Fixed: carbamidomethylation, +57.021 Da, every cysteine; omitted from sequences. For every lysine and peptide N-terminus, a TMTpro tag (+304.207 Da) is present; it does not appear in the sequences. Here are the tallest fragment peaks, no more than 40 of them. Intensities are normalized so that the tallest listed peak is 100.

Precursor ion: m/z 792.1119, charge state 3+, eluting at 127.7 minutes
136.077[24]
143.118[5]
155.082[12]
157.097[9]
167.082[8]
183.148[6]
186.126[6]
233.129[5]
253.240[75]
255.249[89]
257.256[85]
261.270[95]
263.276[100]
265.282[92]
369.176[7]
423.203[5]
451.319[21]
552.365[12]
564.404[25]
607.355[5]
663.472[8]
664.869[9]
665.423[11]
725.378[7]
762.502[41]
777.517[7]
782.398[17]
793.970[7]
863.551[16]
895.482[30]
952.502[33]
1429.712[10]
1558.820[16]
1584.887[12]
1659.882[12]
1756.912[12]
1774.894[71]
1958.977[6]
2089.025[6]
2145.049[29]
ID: EQYGLGPYEAVTPLTK
Probability correct: 99%
Mods: only the fixed ones
Molecular formula: C97[13C]14H174N20[15N]4O32
Monoisotopic mass: 2373.3077 Da
Mass error: +2.6 ppm
Bonds covered: 8 of 15
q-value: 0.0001
Precursor neutral mass: 2373.314 Da
Order not shown by the fragments: E1-Y3, P7-V11, P13-L14
Labelled peaks:
136.08: immonium Y
451.32: y1+
552.37: y2+
725.38: b3+
762.50: y4+
782.40: b4+
863.55: y5+
895.48: b5+
952.50: b6+

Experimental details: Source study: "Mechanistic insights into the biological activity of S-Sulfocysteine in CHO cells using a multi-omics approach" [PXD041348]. Taxonomy: Cricetulus griseus. Recorded for this sample: run type: fraction series; strain: CHO-K1 GS; material: cells; extract: tryptic peptides, high pH reversed-phase fraction; fraction: fraction 3. The digesting enzyme was trypsin. Instrument | timsTOF Pro.